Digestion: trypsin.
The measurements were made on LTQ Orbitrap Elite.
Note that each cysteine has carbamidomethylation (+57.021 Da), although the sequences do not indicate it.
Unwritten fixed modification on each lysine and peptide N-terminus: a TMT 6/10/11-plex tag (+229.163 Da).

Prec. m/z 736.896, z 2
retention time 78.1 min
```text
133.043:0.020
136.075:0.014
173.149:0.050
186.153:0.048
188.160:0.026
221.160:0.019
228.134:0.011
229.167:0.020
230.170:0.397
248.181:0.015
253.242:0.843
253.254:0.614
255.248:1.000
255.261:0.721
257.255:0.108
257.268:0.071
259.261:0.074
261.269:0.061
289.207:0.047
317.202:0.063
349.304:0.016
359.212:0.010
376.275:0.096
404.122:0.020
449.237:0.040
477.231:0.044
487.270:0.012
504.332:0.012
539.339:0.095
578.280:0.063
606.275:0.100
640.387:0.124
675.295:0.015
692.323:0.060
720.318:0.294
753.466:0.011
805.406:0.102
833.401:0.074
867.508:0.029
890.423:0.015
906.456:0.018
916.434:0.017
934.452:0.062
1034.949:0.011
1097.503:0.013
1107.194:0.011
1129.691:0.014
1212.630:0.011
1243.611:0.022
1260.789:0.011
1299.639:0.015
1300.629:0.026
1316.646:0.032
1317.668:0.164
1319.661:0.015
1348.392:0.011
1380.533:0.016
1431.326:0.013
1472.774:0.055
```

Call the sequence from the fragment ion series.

The 2+ precursor ion, m/z 736.896, has neutral mass 1471.777 Da.

y ladder, read from the C-terminal end, beginning with water plus a proton (19.018):
y1 376.275: +357.257 = K(+229.16)
y2 539.339: +163.064 = Y
y3 640.387: +101.048 = T
y4 753.466: +113.079 = L/I
y5 867.508: +114.042 = N
Spacing between the final y ion and MH+: 605.28 = a gap of unknown composition

Reading from the N-terminal end, the b series starts at a proton (1.007):
b1 317.202: +316.195 = S with the terminal +229.16
b2 477.231: +160.029 = C(+57.02)
b3 606.275: +129.044 = E
b4 720.318: +114.043 = N
b5 833.401: +113.083 = L/I
b6 934.452: +101.051 = T
b7 1097.503: +163.051 = Y
MH+ less water exceeds the last b ion by 357.27, corresponding to K(+229.16)

Record: peptide SCENITYK, matched; mass 1471.775 Da, calculated. Caveat: nothing in these steps tells L from I.

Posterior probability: 0.99
Peak annotations:
| m/z | ion |
|---|---|
| 230.17 | tag ion |
| 720.32 | b4 |
| 640.39 | y3 |
| 805.41 | a5 |
| 606.28 | b3 |
| 376.28 | y1 |
| 539.34 | y2 |
| 833.40 | b5 |
| 317.20 | b1 |
| 578.28 | a3 |
| 934.45 | b6 |
| 692.32 | a4 |
| 1472.77 | prec |
| 289.21 | a1 |
| 477.23 | b2 |
| 449.24 | a2 |
| 867.51 | y5 |
| 133.04 | immonium C(cam) |
| 906.46 | a6 |
| 916.43 | b6-H2O |
| 136.08 | immonium Y |
| 1097.50 | b7 |
| 753.47 | y4 |